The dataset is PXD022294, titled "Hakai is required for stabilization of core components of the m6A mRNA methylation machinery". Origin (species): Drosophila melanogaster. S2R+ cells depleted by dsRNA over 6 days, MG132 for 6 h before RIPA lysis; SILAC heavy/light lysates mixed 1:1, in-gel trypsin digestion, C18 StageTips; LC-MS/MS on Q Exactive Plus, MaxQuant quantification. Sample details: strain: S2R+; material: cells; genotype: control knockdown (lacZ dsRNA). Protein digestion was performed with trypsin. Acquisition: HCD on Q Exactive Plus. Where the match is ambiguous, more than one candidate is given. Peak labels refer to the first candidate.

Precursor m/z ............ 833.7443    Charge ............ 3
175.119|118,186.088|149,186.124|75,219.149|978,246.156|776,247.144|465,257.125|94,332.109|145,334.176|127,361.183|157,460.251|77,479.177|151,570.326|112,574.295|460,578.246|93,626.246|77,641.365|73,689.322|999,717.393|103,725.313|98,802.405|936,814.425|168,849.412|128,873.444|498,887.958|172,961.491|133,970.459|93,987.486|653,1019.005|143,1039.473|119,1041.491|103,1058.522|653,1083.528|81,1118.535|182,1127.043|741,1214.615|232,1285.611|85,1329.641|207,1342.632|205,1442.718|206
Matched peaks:
mz,ion
689.322,y6
219.149,a2
802.405,y7
246.156,y2
1127.043,y21^2
987.486,y9
1058.522,y10
873.444,y8
247.144,b2
574.295,y5
1214.615,y12
1329.641,y13
1442.718,y14
1342.632,b12
1118.535,b21-H2O^2
887.958,y17^2
814.425,y16^2
361.183,y3
479.177,internal FSED
186.088,internal AN
332.109,internal SED
1019.005,y19^2
961.491,y18^2
849.412,b16^2
334.176,b3
175.119,y1
1041.491,y10-NH3
725.313,b6
257.125,internal ANA
970.459,y9-NH3
578.246,b5
1285.611,b11
1083.528,y20^2
460.251,y4
186.124,internal GK
Shortlist:
1) VFSEDFFGKLDGVANALDNVDAR	99%
Mods: none
Chemical formula: C111H167N29O37
Precursor mass error: +1.3 ppm
Share of listed intensity explained: 96%
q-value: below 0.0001
From protein: E1 ubiquitin-activating enzyme (Uba1, Q8T0L3)
Position in protein: 694-716
Species: Drosophila melanogaster
Measured neutral mass: 2498.211 Da
Order taken from the database: V1-F2, G8-K9